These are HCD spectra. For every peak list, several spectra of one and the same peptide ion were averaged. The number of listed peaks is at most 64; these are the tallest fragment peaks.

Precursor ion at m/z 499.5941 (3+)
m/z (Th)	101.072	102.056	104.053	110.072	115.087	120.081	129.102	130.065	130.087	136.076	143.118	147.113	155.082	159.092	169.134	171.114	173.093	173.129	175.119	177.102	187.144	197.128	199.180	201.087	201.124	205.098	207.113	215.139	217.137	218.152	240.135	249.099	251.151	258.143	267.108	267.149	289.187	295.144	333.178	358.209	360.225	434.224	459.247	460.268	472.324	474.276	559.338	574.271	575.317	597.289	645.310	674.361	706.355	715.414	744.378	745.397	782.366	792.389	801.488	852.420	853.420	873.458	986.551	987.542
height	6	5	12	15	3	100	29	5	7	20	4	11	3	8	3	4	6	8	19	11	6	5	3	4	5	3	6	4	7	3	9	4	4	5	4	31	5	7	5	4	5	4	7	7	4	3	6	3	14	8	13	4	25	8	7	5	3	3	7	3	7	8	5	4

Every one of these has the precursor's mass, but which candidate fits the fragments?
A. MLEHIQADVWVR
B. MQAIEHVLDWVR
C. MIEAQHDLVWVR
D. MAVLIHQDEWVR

Option A. b and y ions matched to peaks: 7 for A, 2 for B, 3 for C and 2 for D.

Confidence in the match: 99%
Interpreted peaks:
  175.119 y1
  110.072 immonium H
  104.053 immonium M
  159.092 immonium W
  873.458 y7
  217.137 a2
  460.268 y3
  559.338 y4
  101.072 immonium Q
  745.397 y6
  102.056 immonium E
  986.551 y8
  674.361 y5
  987.542 y8 iso1